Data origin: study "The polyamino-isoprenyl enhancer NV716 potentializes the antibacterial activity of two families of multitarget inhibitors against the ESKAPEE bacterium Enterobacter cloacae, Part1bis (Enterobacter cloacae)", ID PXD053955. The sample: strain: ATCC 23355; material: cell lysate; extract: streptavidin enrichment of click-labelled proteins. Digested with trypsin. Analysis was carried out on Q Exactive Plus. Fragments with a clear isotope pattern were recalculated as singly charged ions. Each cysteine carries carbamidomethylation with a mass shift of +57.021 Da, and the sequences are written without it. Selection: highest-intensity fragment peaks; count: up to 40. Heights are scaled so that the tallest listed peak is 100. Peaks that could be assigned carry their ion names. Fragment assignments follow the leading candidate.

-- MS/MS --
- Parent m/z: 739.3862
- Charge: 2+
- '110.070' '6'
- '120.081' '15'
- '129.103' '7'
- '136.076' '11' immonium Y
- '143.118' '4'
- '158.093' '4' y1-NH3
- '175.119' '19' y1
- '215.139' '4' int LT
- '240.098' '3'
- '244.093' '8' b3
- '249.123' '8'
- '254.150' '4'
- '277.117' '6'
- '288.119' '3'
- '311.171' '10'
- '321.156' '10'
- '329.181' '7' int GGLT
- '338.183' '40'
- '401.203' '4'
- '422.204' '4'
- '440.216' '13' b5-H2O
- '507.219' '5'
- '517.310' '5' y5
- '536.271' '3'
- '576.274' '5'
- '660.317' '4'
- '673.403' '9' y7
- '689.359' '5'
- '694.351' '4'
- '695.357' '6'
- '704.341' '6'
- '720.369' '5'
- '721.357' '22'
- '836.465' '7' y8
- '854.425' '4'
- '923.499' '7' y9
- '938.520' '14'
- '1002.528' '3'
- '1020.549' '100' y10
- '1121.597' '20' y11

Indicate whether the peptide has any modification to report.
None to report.

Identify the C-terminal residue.
R = arginine.

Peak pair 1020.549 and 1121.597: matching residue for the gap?
The residue mass of threonine (T) is 101.048, which matches the gap of 101.048.

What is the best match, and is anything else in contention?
{"EGGLTPSYGVLSAAR": "almost certain"}

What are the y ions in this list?
y1, y5, y7, y8, y9, y10 and y11.